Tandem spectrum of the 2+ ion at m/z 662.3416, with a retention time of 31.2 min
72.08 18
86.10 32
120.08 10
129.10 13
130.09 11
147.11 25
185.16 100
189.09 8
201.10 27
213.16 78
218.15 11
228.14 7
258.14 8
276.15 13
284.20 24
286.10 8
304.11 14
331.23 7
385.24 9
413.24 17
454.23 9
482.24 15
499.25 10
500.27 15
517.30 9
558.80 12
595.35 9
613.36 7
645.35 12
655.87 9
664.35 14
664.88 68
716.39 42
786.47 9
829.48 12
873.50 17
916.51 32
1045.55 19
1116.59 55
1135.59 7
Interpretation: LGVAHWPTWEK
Confidence: leaning, 75%
Not ruled out: -
Observed mass: 1322.669 Da
Labelled peaks:
72.08 18 immonium V
86.10 32 immonium L/I
120.08 10 unknown
129.10 13 y(1)-H2O
130.09 11 y(1)-NH3
147.11 25 y(1)
185.16 100 unknown
189.09 8 unknown
201.10 27 unknown
213.16 78 unknown
218.15 11 unknown
228.14 7 unknown
258.14 8 y(2)-H2O
276.15 13 y(2)
284.20 24 unknown
286.10 8 unknown
304.11 14 unknown
331.23 7 unknown
385.24 9 unknown
413.24 17 unknown
454.23 9 unknown
482.24 15 unknown
499.25 10 unknown
500.27 15 unknown
517.30 9 unknown
558.80 12 unknown
595.35 9 unknown
613.36 7 unknown
645.35 12 unknown
655.87 9 unknown
664.35 14 b(6)
664.88 68 unknown
716.39 42 unknown
786.47 9 unknown
829.48 12 unknown
873.50 17 unknown
916.51 32 unknown
1045.55 19 unknown
1116.59 55 unknown
1135.59 7 y(9)-H2O

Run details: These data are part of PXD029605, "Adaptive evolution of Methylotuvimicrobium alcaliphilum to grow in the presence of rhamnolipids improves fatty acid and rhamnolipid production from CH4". Species: Methylotuvimicrobium alcaliphilum 20Z. The study asks how a Methylotuvimicrobium alcaliphilum strain adapted by laboratory evolution to tolerate rhamnolipids differs from its parent when grown on methane without rhamnolipids. The wild-type and adapted (DASS) strains were grown in triplicate in Pi medium under methane–air, and cells were harvested at 24 and 48 h for whole-proteome analysis. Proteomic results were combined with metabolite and fatty acid measurements. Sample conditions: material: cells; medium: Pi medium with methane. The peptides result from digestion with trypsin. Measurements were performed with 6550 iFunnel Q-TOF LC/MS as the instrument.